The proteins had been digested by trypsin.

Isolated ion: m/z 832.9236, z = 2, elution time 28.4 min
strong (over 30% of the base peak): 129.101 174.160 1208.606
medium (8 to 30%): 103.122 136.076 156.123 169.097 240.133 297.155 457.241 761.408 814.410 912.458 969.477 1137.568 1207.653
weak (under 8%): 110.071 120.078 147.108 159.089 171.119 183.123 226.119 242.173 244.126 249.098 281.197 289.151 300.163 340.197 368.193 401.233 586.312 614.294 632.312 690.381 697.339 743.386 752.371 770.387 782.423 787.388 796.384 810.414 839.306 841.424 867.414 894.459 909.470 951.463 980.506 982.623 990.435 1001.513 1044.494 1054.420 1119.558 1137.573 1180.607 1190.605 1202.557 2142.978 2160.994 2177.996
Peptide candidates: {"EVLSGFHAAGPAAPAAGAA": 0.90}
PTMs: none; Formula: C74H113N21O23; Intensity explained: 26%; Cleavages seen: 7 of 18; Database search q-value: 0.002; Measured neutral mass: 1663.833 Da; Specificity: one end was not made by the enzyme
Labelled peaks: immonium H (110.071), internal-AGP (226.119), internal-PAA (240.133), y4 (289.151), internal-AAGP (297.155), internal-PAAGA (368.193), y6 (457.241), b7-H2O (752.371), b7 (770.387), b8 (841.424), b9 (912.458), b10-H2O (951.463), b10 (969.477), b12-H2O (1119.558), b12 (1137.568), a13 (1180.607), b13-H2O (1190.605), b13 (1208.606)